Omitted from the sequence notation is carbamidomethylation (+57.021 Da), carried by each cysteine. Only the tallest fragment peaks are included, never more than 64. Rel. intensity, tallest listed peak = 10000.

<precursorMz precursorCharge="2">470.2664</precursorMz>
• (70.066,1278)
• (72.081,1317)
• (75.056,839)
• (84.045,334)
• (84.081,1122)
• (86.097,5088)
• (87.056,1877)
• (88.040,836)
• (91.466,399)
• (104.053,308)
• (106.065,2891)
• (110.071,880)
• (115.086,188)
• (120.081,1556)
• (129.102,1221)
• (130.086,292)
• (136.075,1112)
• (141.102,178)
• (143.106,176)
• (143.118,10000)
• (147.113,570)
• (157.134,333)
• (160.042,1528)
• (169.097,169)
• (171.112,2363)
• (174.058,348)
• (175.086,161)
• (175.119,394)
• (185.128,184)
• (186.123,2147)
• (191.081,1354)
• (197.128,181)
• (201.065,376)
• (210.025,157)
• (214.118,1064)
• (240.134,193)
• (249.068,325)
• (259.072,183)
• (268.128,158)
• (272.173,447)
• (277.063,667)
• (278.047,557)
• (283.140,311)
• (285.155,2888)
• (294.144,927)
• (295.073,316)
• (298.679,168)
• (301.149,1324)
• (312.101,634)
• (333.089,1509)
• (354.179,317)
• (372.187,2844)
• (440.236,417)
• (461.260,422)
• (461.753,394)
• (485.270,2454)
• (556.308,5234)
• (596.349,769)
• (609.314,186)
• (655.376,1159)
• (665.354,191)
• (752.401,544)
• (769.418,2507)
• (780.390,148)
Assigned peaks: 147.113 y1 +K; 301.149 y3 +N(-nh3)G; 372.187 y4 +A; 485.270 y5 +L; 556.308 y6 +A; 655.376 y7 +V; 769.418 y8 +N; 171.112 b2 +GI; 285.155 b3 +N; 129.102 y1-H2O; 130.086 y1-NH3; 186.123 y2-H2O; 283.140 y3-H2O; 354.179 y4-H2O; 268.128 b3-NH3; 143.118 a2; 461.260 precursor-H2O^2; 461.753 precursor-NH3^2; 157.134 internal AL-CO; 185.128 internal AL; 214.118 internal NV; 72.081 imm. V; 84.081 imm. K-NH3; 86.097 imm. L/I; 87.056 imm. N
Peptide call: GINVALAN(-nh3)GK
Probability correct: 0.70
Not ruled out: something unlisted (prob. 0.30)
Observed mass: 938.518 Da

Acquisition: Sample from Homo sapiens. The sample: material: urine; time: within 72 hours of birth; extract: MStern Blotting tryptic digest. Protein digestion was performed with trypsin. Data were collected with HCD fragmentation on Q Exactive.